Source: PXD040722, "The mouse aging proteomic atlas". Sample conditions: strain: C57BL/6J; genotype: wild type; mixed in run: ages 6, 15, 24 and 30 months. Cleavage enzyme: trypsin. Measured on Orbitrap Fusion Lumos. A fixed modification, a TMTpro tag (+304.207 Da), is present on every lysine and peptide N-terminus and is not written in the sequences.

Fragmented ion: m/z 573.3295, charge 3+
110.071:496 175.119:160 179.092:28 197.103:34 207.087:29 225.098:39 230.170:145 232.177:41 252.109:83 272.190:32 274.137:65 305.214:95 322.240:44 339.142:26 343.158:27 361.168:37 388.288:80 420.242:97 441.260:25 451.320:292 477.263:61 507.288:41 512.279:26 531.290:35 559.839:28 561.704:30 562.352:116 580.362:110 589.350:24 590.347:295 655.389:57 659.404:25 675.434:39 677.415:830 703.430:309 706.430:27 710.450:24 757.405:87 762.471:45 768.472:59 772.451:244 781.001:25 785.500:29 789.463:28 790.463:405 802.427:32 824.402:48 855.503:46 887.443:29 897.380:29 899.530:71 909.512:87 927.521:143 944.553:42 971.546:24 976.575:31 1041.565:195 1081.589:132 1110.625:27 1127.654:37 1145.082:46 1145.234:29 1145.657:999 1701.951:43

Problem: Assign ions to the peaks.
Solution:
  451.320 y(1) +K
  580.362 y(2) +E
  677.415 y(3) +P
  420.242 b(1) +N[Deamidated]
  477.263 b(2) +G
  590.347 b(3) +L
  703.430 b(4) +L
  790.463 b(5) +S
  927.521 b(6) +H
  1041.565 b(7) +N
  659.404 y(3)-H2O
  1110.625 y(7)-H2O
  772.451 b(5)-H2O
  909.512 b(6)-H2O
  512.279 b(7)-H2O^2
  562.352 a(3)
  675.434 a(4)
  762.471 a(5)
  899.530 a(6)
  197.103 int SH-CO
  207.087 int SH-H2O
  225.098 int SH
  252.109 int HN
  339.142 int SHN
  110.071 immonium H
  305.214 cleaved tag

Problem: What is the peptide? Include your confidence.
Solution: N[Deamidated]GLLSHNPEK - 99%